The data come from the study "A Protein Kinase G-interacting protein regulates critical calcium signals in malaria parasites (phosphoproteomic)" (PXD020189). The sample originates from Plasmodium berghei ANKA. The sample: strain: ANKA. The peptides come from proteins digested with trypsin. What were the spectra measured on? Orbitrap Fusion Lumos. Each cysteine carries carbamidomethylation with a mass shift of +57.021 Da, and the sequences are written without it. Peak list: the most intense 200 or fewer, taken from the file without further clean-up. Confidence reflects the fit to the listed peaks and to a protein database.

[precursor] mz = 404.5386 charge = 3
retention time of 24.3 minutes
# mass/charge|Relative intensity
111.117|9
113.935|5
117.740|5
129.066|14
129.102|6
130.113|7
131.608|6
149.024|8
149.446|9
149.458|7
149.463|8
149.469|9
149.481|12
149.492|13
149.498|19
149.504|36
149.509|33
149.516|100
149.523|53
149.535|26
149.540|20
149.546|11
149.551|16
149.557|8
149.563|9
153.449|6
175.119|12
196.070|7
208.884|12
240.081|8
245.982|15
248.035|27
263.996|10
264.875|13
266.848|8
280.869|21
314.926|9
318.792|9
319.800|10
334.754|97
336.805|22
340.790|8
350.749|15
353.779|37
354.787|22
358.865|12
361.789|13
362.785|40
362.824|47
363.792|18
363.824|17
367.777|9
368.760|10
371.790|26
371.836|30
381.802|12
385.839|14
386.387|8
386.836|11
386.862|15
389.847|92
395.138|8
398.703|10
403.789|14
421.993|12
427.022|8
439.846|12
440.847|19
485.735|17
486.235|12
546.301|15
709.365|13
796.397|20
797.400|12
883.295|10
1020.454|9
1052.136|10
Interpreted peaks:
y1	175.12
y4	546.30
y5	709.37
y6	796.40
y6²⁺	398.70
y8²⁺	485.74
b2	129.07
y8²⁺+i	486.24
y6+i	797.40
Proposed sequence: GALSSSYNEKR (probable, 90%)
Modified residues: none; Molecular formula: C50H82N16O19; Theoretical neutral mass: 1210.5942 Da; Precursor error: -0.2 ppm; Intensity explained: 9%; Cleavages seen: 6 of 10; From protein: Clathrin heavy chain (PBANKA_1434700, A0A509ARS1); Peptide ends: one end was not made by the enzyme